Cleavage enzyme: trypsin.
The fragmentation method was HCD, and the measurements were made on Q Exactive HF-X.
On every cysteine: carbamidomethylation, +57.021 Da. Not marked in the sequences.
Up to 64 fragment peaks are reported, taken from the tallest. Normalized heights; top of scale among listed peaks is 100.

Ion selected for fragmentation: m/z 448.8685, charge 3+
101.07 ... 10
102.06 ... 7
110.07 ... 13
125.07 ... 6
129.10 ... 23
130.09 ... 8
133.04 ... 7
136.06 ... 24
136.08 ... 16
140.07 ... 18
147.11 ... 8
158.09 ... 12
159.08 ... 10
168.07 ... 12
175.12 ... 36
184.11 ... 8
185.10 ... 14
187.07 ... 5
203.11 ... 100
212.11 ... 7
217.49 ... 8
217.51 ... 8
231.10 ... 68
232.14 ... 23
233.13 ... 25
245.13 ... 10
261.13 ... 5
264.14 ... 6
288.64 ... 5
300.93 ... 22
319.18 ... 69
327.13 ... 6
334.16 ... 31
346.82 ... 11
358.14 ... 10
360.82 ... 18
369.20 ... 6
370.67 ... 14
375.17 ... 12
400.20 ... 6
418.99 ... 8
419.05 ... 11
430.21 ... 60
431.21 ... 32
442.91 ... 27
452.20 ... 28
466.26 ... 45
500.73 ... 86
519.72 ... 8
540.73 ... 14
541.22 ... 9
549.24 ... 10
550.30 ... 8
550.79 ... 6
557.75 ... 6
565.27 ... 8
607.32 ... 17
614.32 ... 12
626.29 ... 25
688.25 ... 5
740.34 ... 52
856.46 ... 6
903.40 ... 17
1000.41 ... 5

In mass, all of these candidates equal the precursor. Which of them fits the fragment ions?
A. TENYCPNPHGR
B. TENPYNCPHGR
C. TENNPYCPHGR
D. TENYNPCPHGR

B fits best. Matched b and y ions per candidate: 7 for A, 12 for B, 8 for C and 8 for D.

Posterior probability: 99%
Explained peaks: 102.06 immonium E; 110.07 immonium H; 133.04 immonium C(cam); 136.08 immonium Y; 158.09 y1-NH3; 175.12 y1; 184.11 internal NP-CO; 203.11 a2; 212.11 internal NP; 231.10 b2; 232.14 y2; 233.13 internal PY-CO; 261.13 internal PY; 327.13 b3-H2O; 334.16 y8+++; 369.20 y3; 370.67 y6++; 375.17 internal NPY; 452.20 y7++; 466.26 y4; 500.73 y8++; 549.24 y9-NH3++; 557.75 y9++; 626.29 y5; 740.34 y6; 903.40 y7